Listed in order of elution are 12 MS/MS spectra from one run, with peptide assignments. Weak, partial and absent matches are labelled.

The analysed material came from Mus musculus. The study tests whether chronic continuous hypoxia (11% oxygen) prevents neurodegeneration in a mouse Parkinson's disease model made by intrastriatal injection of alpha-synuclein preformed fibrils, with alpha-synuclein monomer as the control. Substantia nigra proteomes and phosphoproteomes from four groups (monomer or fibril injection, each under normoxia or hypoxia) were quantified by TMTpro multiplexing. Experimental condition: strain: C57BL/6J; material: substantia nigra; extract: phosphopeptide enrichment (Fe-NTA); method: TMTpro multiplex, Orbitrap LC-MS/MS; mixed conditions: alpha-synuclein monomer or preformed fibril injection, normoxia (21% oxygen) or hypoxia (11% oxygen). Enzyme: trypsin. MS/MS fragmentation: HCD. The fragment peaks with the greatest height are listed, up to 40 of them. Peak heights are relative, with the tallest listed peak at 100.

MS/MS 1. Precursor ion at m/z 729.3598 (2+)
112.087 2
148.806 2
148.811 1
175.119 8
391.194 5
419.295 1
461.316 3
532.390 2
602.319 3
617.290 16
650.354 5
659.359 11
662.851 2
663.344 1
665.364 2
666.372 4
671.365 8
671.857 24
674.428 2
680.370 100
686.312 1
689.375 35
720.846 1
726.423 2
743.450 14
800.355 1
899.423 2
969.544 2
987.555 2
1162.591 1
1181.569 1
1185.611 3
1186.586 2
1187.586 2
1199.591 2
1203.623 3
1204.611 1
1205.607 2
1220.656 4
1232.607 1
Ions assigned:
175.119: y1 +R
391.194: y3 +SE
617.290: y5 +PE
461.316: b1 +(+304.21)-R
674.428: b3 +VN
686.312: y6-H3PO4
800.355: y7-H3PO4
899.423: y8-H3PO4
743.450: b4-H3PO4
969.544: b6-H3PO4
1185.611: b8-H3PO4
532.390: a2
680.370: p-H3PO4^2+
720.846: p-NH3^2+
112.087: immonium R-NH3
Likeliest peptide: (+304.21)-RVNS(+79.97)PESER 0.99
Measured neutral mass: 1456.705 Da | Order not shown by the fragments: V2-N3, P5-E6, S7-E8

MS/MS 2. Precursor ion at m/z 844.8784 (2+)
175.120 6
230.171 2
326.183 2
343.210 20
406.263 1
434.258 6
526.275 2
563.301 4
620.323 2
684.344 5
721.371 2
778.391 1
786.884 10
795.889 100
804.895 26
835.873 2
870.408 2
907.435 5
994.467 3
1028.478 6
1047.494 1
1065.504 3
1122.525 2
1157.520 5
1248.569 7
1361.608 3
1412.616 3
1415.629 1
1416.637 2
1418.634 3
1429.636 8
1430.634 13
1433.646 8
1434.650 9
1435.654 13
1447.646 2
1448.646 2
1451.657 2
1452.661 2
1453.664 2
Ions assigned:
175.120: y1 +R
343.210: y3 +PA
434.258: b1 +(+304.21)-E
563.301: b2 +E
620.323: b3 +G
721.371: b4 +T
778.391: b5 +G
907.435: b6 +E
994.467: b7 +S
1065.504: b8 +A
1122.525: b9 +G
326.183: y3-NH3
526.275: y6-H3PO4
684.344: y8-H3PO4
870.408: y10-H3PO4
1028.478: y12-H3PO4
1157.520: y13-H3PO4
1047.494: b8-H2O
1248.569: b11-H3PO4
406.263: a1
795.889: p-H3PO4^2+
835.873: p-H2O^2+
Likeliest peptide: (+304.21)-EEGTGESAGGS(+79.97)PAR 0.99
Measured neutral mass: 1687.742 Da | Order not shown by the fragments: G10-S11, P12-A13

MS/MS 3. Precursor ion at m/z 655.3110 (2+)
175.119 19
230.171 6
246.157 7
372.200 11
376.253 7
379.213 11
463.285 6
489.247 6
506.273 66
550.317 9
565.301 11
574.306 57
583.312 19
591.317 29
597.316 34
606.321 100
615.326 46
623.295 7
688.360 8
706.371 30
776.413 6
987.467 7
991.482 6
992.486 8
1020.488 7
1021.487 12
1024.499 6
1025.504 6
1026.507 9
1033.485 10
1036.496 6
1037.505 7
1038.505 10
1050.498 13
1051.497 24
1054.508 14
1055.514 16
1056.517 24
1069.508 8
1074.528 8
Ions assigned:
175.119: y1 +R
246.157: y2 +A
506.273: y4 +PY
376.253: b1 +(+304.21)-A
463.285: b2 +S
550.317: b3 +S
489.247: y4-NH3
706.371: b5-H3PO4
606.321: p-H3PO4^2+
Likeliest peptide: (+304.21)-ASSSS(+79.97)PYAR 0.85 or (+304.21)-ASSS(+79.97)SPYAR 0.15
These differ only in where the modification sits.
Measured neutral mass: 1308.607 Da | Order not shown by the fragments: S4-S5, P6-Y7

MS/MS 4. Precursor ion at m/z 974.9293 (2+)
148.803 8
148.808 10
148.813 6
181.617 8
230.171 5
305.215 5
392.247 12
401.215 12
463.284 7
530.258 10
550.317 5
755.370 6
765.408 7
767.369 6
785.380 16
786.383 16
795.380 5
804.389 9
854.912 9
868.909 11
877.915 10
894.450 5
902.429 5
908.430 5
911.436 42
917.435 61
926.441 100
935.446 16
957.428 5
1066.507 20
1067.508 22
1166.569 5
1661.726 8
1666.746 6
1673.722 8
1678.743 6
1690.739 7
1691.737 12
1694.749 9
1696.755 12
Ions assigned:
401.215: y3 +REP
530.258: y4 +E
392.247: b1 +(+304.21)-S
463.284: b2 +A
550.317: b3 +S
765.408: b6 +SGA
894.450: b7 +E
1066.507: b9 +GD
785.380: y7-H3PO4
957.428: y9-H3PO4
305.215: cleaved tag
786.383: y7-H3PO4 iso1
1067.508: b9 iso1
Likeliest peptide: (+304.21)-SASSGAEGDVSS(+79.97)EREP 0.55 or (+304.21)-SASSGAEGDVS(+79.97)SEREP 0.40
These differ only in where the modification sits.
Measured neutral mass: 1947.844 Da

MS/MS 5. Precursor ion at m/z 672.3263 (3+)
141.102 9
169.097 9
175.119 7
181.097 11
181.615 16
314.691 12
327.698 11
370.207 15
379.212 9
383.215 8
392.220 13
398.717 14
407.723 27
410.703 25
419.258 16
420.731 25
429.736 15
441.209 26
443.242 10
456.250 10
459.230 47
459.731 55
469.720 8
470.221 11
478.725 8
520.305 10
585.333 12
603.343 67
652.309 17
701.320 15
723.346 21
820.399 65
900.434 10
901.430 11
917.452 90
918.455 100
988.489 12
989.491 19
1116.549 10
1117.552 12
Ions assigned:
175.119: y1 +R
652.309: y6
723.346: y7 +A
820.399: y8 +P
410.703: y8^2+
917.452: y9 +P
459.230: y9^2+
988.489: y10 +A
1116.549: y12 +GA
419.258: b1 +(+304.21)-N
520.305: b2 +T
701.320: b3 +T(+79.97)
603.343: b3-H3PO4
141.102: internal-AP-CO
169.097: internal-AP
459.731: y9^2+ iso1
918.455: y9 iso1
1117.552: y12 iso1
Likeliest peptide: (+304.21)-NTT(+79.97)PTGAAPPAGMTSTR 0.95
Measured neutral mass: 2013.957 Da | Order not shown by the fragments: P4-T5, G6-A7, G12-T16

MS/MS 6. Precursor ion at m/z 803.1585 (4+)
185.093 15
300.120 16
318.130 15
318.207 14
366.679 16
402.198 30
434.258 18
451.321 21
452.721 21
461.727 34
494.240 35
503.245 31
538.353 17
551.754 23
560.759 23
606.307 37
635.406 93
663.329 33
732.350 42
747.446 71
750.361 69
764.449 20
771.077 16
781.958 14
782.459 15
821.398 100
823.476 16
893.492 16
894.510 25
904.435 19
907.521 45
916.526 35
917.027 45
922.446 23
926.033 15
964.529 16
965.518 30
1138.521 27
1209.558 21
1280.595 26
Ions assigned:
451.321: y1 +K(+304.21)
538.353: y2 +S
635.406: y3 +P
318.207: y3^2+
764.449: y4 +E
893.492: y5 +E
964.529: y6 +A
747.446: y8^2+ +PK(+304.21)
965.518: y12^2+
434.258: b1 +(+304.21)-E
606.307: b3 +GD
663.329: b4 +G
750.361: b5 +S
821.398: b6 +A
922.446: b7 +T
1138.521: b9 +TD
1209.558: b10 +A
1280.595: b11 +A
781.958: y9-H3PO4^2+
916.526: y12-H3PO4^2+
732.350: b5-H2O
904.435: b7-H2O
185.093: internal-PS
300.120: internal-TTD-H2O
318.130: internal-TTD
782.459: y9-H3PO4^2+ iso1
917.027: y12-H3PO4^2+ iso1
Likeliest peptide: (+304.21)-EGDGSATTDAAPATS(+79.97)PK(+304.21)AEEPSK(+304.21) 0.98
Measured neutral mass: 3208.605 Da | Order not shown by the fragments: G2-D3, T8-D9, P12-S15, P16-K17

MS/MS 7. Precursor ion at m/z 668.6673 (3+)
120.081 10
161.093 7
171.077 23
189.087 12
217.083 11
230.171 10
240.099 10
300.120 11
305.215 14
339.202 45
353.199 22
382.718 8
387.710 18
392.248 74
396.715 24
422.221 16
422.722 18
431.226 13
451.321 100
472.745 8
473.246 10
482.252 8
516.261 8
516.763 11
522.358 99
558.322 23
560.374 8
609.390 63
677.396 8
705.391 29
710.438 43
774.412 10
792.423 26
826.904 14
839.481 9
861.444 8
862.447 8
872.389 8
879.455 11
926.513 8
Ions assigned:
451.321: y1 +K(+304.21)
522.358: y2 +A
609.390: y3 +S
710.438: y4 +T
839.481: y5 +E
926.513: y6 +S
392.248: b1 +(+304.21)-S
558.322: b3-H3PO4
705.391: b4-H3PO4
792.423: b5-H3PO4
872.389: b5-H2O
879.455: b6-H3PO4
161.093: internal-ST-CO
171.077: internal-ST-H2O
189.087: internal-ST
217.083: internal-SE
120.081: immonium F
305.215: cleaved tag
Likeliest peptide: (+304.21)-SPS(+79.97)FSSTSETSAK(+304.21) 0.95
Measured neutral mass: 2002.980 Da | Order not shown by the fragments: P2-T7

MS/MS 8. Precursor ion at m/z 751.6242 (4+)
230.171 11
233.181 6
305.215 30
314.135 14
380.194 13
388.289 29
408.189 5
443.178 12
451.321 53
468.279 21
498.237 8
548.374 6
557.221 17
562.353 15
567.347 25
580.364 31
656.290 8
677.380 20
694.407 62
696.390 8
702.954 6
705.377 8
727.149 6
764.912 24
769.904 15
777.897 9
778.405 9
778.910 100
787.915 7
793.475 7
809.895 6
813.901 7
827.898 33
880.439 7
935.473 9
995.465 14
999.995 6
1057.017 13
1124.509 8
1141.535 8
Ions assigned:
451.321: y1 +K(+304.21)
580.364: y2 +E
694.407: y3 +N
793.475: y4 +V
468.279: b1 +(+304.21)-Y
567.347: b2 +V
696.390: b3 +E
827.898: b8^2+
562.353: y2-H2O
677.380: y3-NH3
880.439: b5-H3PO4
995.465: b6-H3PO4
1124.509: b7-H3PO4
778.910: b8-H3PO4^2+
935.473: b11-H3PO4^2+
999.995: b12-H3PO4^2+
1057.017: b13-H3PO4^2+
314.135: internal-PTD
443.178: internal-PTDE
557.221: internal-PTDEN
656.290: internal-PTDENV
305.215: cleaved tag
Likeliest peptide: (+304.21)-YVES(+79.97)DDEK(+304.21)PTDENVNEK(+304.21) 0.99
Measured neutral mass: 3002.468 Da | Order not shown by the fragments: S4-K8, P9-N13

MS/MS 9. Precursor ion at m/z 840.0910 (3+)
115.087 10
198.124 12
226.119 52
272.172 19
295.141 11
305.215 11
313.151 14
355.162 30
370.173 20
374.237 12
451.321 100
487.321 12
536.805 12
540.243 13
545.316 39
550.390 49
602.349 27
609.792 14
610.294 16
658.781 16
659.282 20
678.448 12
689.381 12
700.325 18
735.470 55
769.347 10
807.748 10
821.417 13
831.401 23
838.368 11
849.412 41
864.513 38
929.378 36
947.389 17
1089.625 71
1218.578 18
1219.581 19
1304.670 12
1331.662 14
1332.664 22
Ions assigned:
451.321: y1 +K(+304.21)
550.390: y2 +V
678.448: y3 +Q
735.470: y4 +G
864.513: y5 +E
1089.625: y7 +PQ
545.316: y7^2+
700.325: b3 +(+304.21)-S(+79.97)LD
947.389: b5 +SC(+57.02)
536.805: y7-NH3^2+
487.321: b2-H3PO4
602.349: b3-H3PO4
689.381: b4-H3PO4
769.347: b4-H2O
849.412: b5-H3PO4
929.378: b5-H2O
1218.578: b9-H3PO4
1331.662: b10-H3PO4
198.124: internal-PQ-CO
226.119: internal-PQ
295.141: internal-PSQ-H2O
313.151: internal-PSQ
355.162: internal-PQE
370.173: internal-PSQG
540.243: internal-PQEGQ
305.215: cleaved tag
1219.581: b9-H3PO4 iso1
1332.664: b10-H3PO4 iso1
Likeliest peptide: (+304.21)-S(+79.97)LDSC(+57.02)PSQGLPQEGQVK(+304.21) 0.99
Measured neutral mass: 2517.251 Da | Order not shown by the fragments: S1-D3, S4-C5, P6-L10, P11-Q12

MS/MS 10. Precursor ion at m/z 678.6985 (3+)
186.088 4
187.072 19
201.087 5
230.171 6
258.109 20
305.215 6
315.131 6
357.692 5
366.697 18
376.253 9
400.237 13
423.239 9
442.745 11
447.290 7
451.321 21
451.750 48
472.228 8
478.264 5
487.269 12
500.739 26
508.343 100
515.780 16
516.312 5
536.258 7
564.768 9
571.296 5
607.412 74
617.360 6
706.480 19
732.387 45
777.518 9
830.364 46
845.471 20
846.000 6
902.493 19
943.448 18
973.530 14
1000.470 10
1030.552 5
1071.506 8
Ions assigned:
451.321: y1 +K(+304.21)
508.343: y2 +G
607.412: y3 +V
706.480: y4 +V
777.518: y5 +A
376.253: b1 +(+304.21)-A
447.290: b2 +A
830.364: b5 +S(+79.97)TD
943.448: b6 +L
1000.470: b7 +G
1071.506: b8 +A
516.312: b3-H3PO4
617.360: b4-H3PO4
732.387: b5-H3PO4
845.471: b6-H3PO4
902.493: b7-H3PO4
973.530: b8-H3PO4
1030.552: b9-H3PO4
186.088: internal-GAG
187.072: internal-GE
201.087: internal-EA
258.109: internal-AGE
315.131: internal-GAGE
305.215: cleaved tag
Likeliest peptide: (+304.21)-AAS(+79.97)TDLGAGEAVVGK(+304.21) 0.90 or (+304.21)-AAST(+79.97)DLGAGEAVVGK(+304.21) 0.10
These differ only in where the modification sits.
Measured neutral mass: 2033.074 Da | Order not shown by the fragments: S3-D5, G9-E10

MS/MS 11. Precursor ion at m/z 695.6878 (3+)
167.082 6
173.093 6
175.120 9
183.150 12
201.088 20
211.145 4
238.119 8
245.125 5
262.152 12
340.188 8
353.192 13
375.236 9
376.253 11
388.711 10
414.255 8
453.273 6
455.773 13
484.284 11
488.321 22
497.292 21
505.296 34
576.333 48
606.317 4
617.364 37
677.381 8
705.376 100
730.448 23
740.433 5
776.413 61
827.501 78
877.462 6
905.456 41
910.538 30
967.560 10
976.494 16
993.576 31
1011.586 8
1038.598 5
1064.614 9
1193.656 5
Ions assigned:
175.120: y1 +R
262.152: y2 +S
375.236: y3 +I
488.321: y4 +L
617.364: y5 +E
730.448: y6 +I
827.501: y7 +P
414.255: y7^2+
376.253: b1 +(+304.21)-A
505.296: b2 +E
576.333: b3 +A
705.376: b4 +E
776.413: b5 +A
905.456: b6 +E
976.494: b7 +A
245.125: y2-NH3
910.538: y8-H3PO4
455.773: y8-H3PO4^2+
1011.586: y9-H3PO4
677.381: a4
877.462: a6
173.093: internal-AT
183.150: internal-PI-CO
201.088: internal-EA
211.145: internal-PI
340.188: internal-PIE
453.273: internal-PIEL
Likeliest peptide: (+304.21)-AEAEAEATT(+79.97)PIELISR 0.99
Measured neutral mass: 2084.042 Da | Order not shown by the fragments: T8-T9

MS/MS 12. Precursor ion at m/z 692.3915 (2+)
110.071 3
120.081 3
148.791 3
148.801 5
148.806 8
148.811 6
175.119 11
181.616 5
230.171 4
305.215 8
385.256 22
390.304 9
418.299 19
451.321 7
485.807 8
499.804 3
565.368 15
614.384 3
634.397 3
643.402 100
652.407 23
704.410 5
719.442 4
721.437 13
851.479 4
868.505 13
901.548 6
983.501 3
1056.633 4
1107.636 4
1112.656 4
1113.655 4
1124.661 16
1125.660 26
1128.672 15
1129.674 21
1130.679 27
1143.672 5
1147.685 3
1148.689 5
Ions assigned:
175.119: y1 +R
385.256: y3 +PL
418.299: b1 +(+304.21)-I
565.368: b2 +F
719.442: b4 +PG
721.437: y7-H3PO4
868.505: y8-H3PO4
901.548: b6-H3PO4
390.304: a1
643.402: p-H3PO4^2+
120.081: immonium F
305.215: cleaved tag
Likeliest peptide: (+304.21)-IFPGLS(+79.97)PLR 0.99
Measured neutral mass: 1382.768 Da | Order not shown by the fragments: P3-G4, L5-S6, P7-L8